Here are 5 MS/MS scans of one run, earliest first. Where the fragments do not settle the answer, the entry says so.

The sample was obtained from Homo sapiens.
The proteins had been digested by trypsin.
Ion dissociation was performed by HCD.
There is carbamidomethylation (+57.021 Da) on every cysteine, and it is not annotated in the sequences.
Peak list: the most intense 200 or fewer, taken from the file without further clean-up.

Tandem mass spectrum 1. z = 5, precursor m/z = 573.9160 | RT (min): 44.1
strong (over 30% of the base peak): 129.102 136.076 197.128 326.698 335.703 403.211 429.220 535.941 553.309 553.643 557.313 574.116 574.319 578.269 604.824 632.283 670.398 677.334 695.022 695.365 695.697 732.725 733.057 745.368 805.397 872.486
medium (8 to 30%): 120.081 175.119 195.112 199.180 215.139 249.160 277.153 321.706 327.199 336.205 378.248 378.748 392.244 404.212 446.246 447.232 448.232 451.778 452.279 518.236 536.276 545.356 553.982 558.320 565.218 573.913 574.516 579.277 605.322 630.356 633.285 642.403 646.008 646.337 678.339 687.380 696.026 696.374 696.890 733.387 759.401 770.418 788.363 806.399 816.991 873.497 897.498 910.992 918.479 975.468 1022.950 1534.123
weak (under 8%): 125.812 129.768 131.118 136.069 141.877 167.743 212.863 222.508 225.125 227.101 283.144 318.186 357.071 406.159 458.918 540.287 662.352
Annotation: 175.12 = y_1 +R | 447.23 = y_4 +ANS | 578.27 = y_5 +M | 677.33 = y_6 +V | 805.40 = y_7 +Q | 918.48 = y_8 +L | 553.31 = y_15+++ | 646.01 = y_17+++ +YD | 695.02 = y_18+++ +F | 732.73 = y_19+++ +I | 770.42 = y_20+++ +L | 429.22 = b_5 | 557.31 = b_6 +K | 670.40 = b_7 +L | 335.70 = b_7++ | 392.24 = b_8++ +I | 604.82 = b_11++ +FYD | 788.36 = y_7-NH3 | 540.29 = b_6-NH3 | 326.70 = b_7-H2O++ | 642.40 = a_7 | 573.91 = parent^5 | 120.08 = imm F | 136.08 = imm Y | 327.20 = b_7-H2O++ M+1 | 336.21 = b_7++ M+1 | 553.64 = y_15+++ M+1 | 553.98 = y_15+++ M+2 | 558.32 = b_6 M+1 | 579.28 = y_5 M+1 | 605.32 = b_11++ M+1 | 646.34 = y_17+++ M+1 | 678.34 = y_6 M+1 | 733.06 = y_19+++ M+1 | 733.39 = y_19+++ M+2 | 806.40 = y_7 M+1
ID: RASGGKLIFYDLRGEGVKLQVMANSR
Conf.: fairly high, 90%
Chemical formula: C125H209N39O36S | Protein: Lysine--tRNA ligase (KARS1, Q15046) | Protein positions: 136-161 | Residues whose order the peaks leave open: R1-G5, Y10-D11, L12-K18, A23-S25

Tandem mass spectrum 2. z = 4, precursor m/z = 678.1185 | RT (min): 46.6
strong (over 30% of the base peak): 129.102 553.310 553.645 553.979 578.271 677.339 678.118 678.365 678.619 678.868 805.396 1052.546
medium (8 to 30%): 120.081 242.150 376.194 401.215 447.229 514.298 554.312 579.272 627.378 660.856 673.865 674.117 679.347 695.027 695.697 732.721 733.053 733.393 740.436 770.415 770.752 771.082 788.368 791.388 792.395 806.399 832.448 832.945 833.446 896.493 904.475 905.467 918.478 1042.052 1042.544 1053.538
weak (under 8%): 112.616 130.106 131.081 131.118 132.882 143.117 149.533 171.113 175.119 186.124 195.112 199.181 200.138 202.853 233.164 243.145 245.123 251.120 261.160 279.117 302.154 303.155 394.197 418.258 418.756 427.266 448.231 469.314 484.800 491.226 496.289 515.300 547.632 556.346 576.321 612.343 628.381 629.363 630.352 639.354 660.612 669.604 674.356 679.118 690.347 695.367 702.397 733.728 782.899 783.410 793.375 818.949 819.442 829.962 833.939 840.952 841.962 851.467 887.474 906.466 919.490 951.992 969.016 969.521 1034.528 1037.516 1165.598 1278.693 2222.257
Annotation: 175.12 = y_1 +R | 376.19 = y_3 +NS | 447.23 = y_4 +A | 578.27 = y_5 +M | 805.40 = y_7 +QV | 918.48 = y_8 +L | 553.31 = y_15+++ | 1042.05 = y_18++ +FYD | 695.03 = y_18+++ | 732.72 = y_19+++ +I | 770.42 = y_20+++ +L | 401.22 = b_5 | 514.30 = b_6 +L | 627.38 = b_7 +I | 1052.55 = b_10 +FYD | 782.90 = b_15++ | 832.45 = b_16++ +V | 896.49 = b_17++ +K | 245.12 = y_2-NH3 | 788.37 = y_7-NH3 | 394.20 = y_7-H2O++ | 496.29 = b_6-H2O | 1034.53 = b_10-H2O | 887.47 = b_17-H2O++ | 131.08 = a_2 | 673.87 = parent-NH3++++ | 678.12 = parent++++ | 186.12 = int GK | 233.16 = int IF-CO | 242.15 = int LQ | 243.15 = int GGK | 261.16 = int IF | 302.15 = int VMA | 469.31 = int VKLQ | 120.08 = imm F | 448.23 = y_4 M+1 | 515.30 = b_6 M+1 | 553.65 = y_15+++ M+1 | 553.98 = y_15+++ M+2 | 554.31 = y_15+++ M+3 | 579.27 = y_5 M+1 | 628.38 = b_7 M+1 | 674.12 = parent-NH3++++ M+1 | 678.37 = parent++++ M+1 | 678.62 = parent++++ M+2 | 678.87 = parent++++ M+3 | 695.37 = y_18+++ M+1 | 733.05 = y_19+++ M+1 | 733.39 = y_19+++ M+2 | 733.73 = y_19+++ M+3 | 770.75 = y_20+++ M+1 | 771.08 = y_20+++ M+2 | 806.40 = y_7 M+1 | 832.95 = b_16++ M+1 | 833.45 = b_16++ M+2 | 1042.54 = y_18++ M+1
ID: ASGGKLIFYDLRGEGVKLQVMANSR
Conf.: high, 99%
Chemical formula: C119H197N35O35S | Protein: Lysine--tRNA ligase (KARS1, Q15046) | Protein positions: 137-161 | Residues whose order the peaks leave open: A1-K5, F8-D10, L11-G15, Q19-V20, N23-S24

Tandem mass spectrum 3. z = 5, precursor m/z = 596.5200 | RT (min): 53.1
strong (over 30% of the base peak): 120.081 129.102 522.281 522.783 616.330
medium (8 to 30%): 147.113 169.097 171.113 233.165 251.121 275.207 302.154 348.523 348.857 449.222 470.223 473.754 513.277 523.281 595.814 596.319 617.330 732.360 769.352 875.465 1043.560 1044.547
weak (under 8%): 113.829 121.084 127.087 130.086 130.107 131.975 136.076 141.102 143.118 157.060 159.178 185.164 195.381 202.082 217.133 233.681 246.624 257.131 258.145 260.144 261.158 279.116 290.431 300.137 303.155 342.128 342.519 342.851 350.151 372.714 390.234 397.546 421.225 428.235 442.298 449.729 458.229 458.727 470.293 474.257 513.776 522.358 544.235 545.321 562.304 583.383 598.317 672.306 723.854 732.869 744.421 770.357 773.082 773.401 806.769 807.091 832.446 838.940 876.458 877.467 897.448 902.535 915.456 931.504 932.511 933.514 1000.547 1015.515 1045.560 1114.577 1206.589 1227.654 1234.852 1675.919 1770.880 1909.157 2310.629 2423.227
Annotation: 147.11 = y_1 +K | 275.21 = y_2 +K | 390.23 = y_3 +D | 260.14 = y_4++ +E | 616.33 = y_5 +P | 744.42 = y_6 +K | 372.71 = y_6++ | 875.47 = y_7 +M | 473.75 = y_8++ +A | 1043.56 = y_9 +P | 522.28 = y_9++ | 348.52 = y_9+++ | 397.55 = y_10+++ +F | 171.11 = b_2 +VA | 302.15 = b_3 +M | 449.22 = b_4 +F | 562.30 = b_5 +L | 1206.59 = b_11 | 732.36 = b_13++ +KE | 129.10 = y_1-H2O | 130.09 = y_1-NH3 | 598.32 = y_5-H2O | 513.28 = y_9-H2O++ | 723.85 = b_13-NH3++ | 143.12 = a_2 | 421.23 = a_4 | 141.10 = int PA-CO | 169.10 = int PA | 202.08 = int SN | 233.17 = int FL-CO | 251.12 = int MF-CO | 258.15 = int KE | 261.16 = int FL | 279.12 = int MF | 300.14 = int PAM | 342.13 = int PED | 350.15 = int AMF | 428.24 = int PAMK | 470.22 = int KPED | 120.08 = imm F | 121.08 = imm F M+1 | 130.11 = y_1-H2O M+1 | 303.16 = b_3 M+1 | 348.86 = y_9+++ M+1 | 474.26 = y_8++ M+1 | 513.78 = y_9-H2O++ M+1 | 522.78 = y_9++ M+1 | 523.28 = y_9++ M+2 | 617.33 = y_5 M+1
ID: VAMFLTDSNNIKEVLLFPAMKPEDKK
Conf.: high, 99%
Chemical formula: C135H220N32O39S2 | Protein: Lysine--tRNA ligase (KARS1, Q15046) | Protein positions: 554-579 | Residues whose order the peaks leave open: V1-A2, T6-I11, K12-E13, V14-L16

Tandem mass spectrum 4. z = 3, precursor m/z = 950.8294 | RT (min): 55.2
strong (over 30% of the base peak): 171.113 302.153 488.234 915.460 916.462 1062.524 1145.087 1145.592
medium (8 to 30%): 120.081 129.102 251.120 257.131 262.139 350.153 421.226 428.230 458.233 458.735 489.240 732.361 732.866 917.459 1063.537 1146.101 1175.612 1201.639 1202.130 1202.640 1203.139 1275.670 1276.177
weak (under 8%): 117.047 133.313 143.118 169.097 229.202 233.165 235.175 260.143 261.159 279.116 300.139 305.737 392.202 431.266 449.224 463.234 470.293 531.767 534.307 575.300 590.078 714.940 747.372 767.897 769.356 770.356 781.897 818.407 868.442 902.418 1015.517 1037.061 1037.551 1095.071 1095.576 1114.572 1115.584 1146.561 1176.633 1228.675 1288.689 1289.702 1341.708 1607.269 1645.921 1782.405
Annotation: 262.14 = y_2 +DK | 488.23 = y_4 +PE | 747.37 = y_6 +MK | 818.41 = y_7 +A | 915.46 = y_8 +P | 458.23 = y_8++ | 1062.52 = y_9 +F | 531.77 = y_9++ | 1175.61 = y_10 +L | 1288.69 = y_11 +L | 1037.06 = y_18++ | 1145.09 = y_20++ +TD | 1201.64 = y_21++ +L | 171.11 = b_2 +VA | 302.15 = b_3 +M | 449.22 = b_4 +F | 732.36 = b_13++ | 781.90 = b_14++ +V | 129.10 = y_1-H2O | 143.12 = a_2 | 421.23 = a_4 | 169.10 = int PA | 233.17 = int FL-CO | 251.12 = int MF-CO | 260.14 = int MK | 261.16 = int FL | 279.12 = int MF | 300.14 = int PAM | 350.15 = int AMF | 392.20 = int MFL | 428.23 = int PAMK | 463.23 = int AMFL | 470.29 = int IKEV | 120.08 = imm F | 458.74 = y_8++ M+1 | 489.24 = y_4 M+1 | 732.87 = b_13++ M+1 | 916.46 = y_8 M+1 | 917.46 = y_8 M+2 | 1063.54 = y_9 M+1 | 1145.59 = y_20++ M+1 | 1146.10 = y_20++ M+2 | 1202.13 = y_21++ M+1 | 1202.64 = y_21++ M+2 | 1203.14 = y_21++ M+3 | 1289.70 = y_11 M+1
ID: VAMFLTDSNNIKEVLLFPAMKPEDK
Conf.: high, 99%
Chemical formula: C129H208N30O38S2 | Protein: Lysine--tRNA ligase (KARS1, Q15046) | Protein positions: 554-578 | Residues whose order the peaks leave open: V1-A2, T6-D7, S8-E13, M20-K21, P22-E23, D24-K25

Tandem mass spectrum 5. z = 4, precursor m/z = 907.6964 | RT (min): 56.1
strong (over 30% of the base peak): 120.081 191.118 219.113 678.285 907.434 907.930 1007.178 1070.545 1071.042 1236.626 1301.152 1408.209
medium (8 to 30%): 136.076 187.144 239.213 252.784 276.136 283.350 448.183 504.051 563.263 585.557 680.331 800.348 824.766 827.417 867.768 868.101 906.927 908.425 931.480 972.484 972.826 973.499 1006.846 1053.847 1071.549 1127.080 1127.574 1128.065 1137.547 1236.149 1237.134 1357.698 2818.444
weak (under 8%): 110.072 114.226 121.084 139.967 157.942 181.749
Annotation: 680.33 = y_6 | 1070.55 = y_21++ | 1127.08 = y_22++ +I | 1236.15 = y_24++ +AF | 972.48 = y_28+++ | 219.11 = b_2 +FA | 276.14 = b_3 +G | 448.18 = b_5 +GD | 1137.55 = y_10-NH3 | 191.12 = a_2 | 110.07 = imm H | 120.08 = imm F | 136.08 = imm Y | 121.08 = imm F M+1 | 972.83 = y_28+++ M+1 | 1071.04 = y_21++ M+1 | 1071.55 = y_21++ M+2 | 1127.57 = y_22++ M+1
ID: FAGGDYTTTIEAFISASGRAIQGGTSHHLGQNFSK selected as M+1
Conf.: low, 60%